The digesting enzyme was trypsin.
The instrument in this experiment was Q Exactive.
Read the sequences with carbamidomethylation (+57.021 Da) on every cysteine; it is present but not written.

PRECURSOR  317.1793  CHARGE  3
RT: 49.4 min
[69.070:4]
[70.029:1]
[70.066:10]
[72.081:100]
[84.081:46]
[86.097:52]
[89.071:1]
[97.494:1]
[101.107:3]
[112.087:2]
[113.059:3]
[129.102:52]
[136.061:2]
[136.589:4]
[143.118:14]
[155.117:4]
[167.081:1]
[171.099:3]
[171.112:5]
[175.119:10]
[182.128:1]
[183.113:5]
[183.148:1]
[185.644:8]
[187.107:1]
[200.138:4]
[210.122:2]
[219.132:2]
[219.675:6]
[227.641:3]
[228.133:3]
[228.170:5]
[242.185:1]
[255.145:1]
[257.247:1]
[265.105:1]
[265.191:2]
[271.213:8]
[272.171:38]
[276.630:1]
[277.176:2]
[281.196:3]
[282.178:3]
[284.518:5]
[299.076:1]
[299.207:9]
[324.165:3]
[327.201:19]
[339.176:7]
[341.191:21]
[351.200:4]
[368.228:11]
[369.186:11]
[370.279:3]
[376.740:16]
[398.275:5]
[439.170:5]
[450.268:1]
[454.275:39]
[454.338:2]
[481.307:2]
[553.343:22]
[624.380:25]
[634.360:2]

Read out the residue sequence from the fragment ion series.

Precursor (3+) at m/z 317.1793: neutral mass 948.516 Da.

The y-ion series, read from the C-terminus, with a start of 19.018 (water plus a proton):
y1 175.119: +156.101 = R
y2 272.171: +97.052 = P
y3 439.170: +166.999 = S(+79.97)
Last y -> MH+ (whole peptide): 510.35 = residues left unassigned

For the b series, read from the N-terminus and start from a proton (1.007):
b2 228.170: +227.163 = a gap that may be K + V (this step gives no order)
b3 299.207: +71.037 = A
b4 398.275: +99.068 = V

Between the cleavages of b 398.275 and y 439.170, by the precursor mass: 113.09 = L/I

From these steps alone: [gap 227.163]AVLS(+79.97)PR. L = Leu or Ile.

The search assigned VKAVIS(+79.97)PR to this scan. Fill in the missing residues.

Gap 227.163 -> VK (227.163)
Total: 948.516 Da calculated, 948.516 Da from the precursor.

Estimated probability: 99%
Marked peaks: 70.066 Imm-P, 72.081 Imm-V, 84.081 Imm-K-NH3, 86.097 Imm-L/I, 101.107 Imm-K, 112.087 Imm-R-NH3, 136.589 y2(2+), 143.118 int(AV-CO), 171.099 y3-H3PO4(2+), 171.112 int(AV), 175.119 y1, 200.138 int(KA), 227.641 y4-H3PO4(2+), 228.170 b2, 255.145 y2-NH3, 271.213 a3, 272.171 y2, 276.630 y4(2+), 277.176 y5-H3PO4(2+), 281.196 b3-H2O, 282.178 b3-NH3, 284.518 precursor-H3PO4(3+), 299.207 b3, 341.191 y3-H3PO4, 370.279 a4, 376.740 y7-H3PO4(2+), 398.275 b4, 439.170 y3, 454.275 y4-H3PO4, 553.343 y5-H3PO4, 624.380 y6-H3PO4